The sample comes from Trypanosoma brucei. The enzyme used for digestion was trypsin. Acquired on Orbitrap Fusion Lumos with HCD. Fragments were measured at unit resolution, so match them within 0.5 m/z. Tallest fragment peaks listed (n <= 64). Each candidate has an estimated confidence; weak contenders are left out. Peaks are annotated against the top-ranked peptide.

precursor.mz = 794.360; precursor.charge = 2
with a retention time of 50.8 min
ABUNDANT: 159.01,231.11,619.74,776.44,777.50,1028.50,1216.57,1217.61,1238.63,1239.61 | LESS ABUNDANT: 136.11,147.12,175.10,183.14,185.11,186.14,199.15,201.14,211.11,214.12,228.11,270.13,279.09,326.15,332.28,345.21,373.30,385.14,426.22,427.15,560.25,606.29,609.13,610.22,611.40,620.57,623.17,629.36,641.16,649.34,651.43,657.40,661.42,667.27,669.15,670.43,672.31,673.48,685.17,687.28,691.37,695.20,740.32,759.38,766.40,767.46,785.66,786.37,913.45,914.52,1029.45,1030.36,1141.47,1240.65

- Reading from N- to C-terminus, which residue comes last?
  R = arginine.

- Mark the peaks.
  175.10 (y1 +R) | 606.29 (y5) | 766.40 (y6 +C[Carbamidomethyl]) | 913.45 (y7 +F) | 1028.50 (y8 +D) | 1141.47 (y9 +L) | 1238.63 (y10 +P) | 619.74 (y10(2+)) | 670.43 (y11(2+) +T) | 560.25 (b5) | 231.11 (b2-H2O) | 332.28 (b3-H2O) | 657.40 (b6-H2O) | 785.66 (p-H2O(2+)) | 767.46 (y6+i) | 914.52 (y7+i) | 1029.45 (y8+i) | 1239.61 (y10+i)

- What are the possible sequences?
    FTTPLDFC[Carbamidomethyl]SSQER, probability 99%

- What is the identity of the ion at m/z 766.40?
  The peak at m/z 766.40 belongs to y6, i.e. the last 6 residues (CSSQER), charge 1+.

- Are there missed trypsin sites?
  None present.